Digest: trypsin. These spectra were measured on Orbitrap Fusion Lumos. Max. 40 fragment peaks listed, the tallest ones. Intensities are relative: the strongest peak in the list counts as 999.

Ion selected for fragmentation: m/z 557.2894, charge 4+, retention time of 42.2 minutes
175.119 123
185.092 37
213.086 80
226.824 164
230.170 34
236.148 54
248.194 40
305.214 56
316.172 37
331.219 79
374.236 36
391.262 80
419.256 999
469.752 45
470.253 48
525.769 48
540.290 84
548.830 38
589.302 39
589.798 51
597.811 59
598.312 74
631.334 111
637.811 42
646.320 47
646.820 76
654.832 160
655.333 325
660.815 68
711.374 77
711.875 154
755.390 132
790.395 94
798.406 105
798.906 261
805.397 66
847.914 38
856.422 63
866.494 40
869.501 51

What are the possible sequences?
(+304.21)-NPDSSLNQQHMLPERR - 99%

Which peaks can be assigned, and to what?
175.119: y1
185.092: internal PD-CO
213.086: internal PD
305.214: whole tag
331.219: y2
391.262: a1
419.256: b1
469.752: y7 2+
470.253: y7 2+ M+1
540.290: y4-NH3
589.302: y9-NH3 2+
597.811: y9 2+
598.312: y9 2+ M+1
631.334: b3
646.320: y10-NH3 2+
654.832: y10 2+
711.374: y11 2+
798.406: y13 2+
805.397: b5

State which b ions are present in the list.
b1, b3 and b5.

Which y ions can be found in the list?
y1, y2, y7, y9, y10, y11 and y13.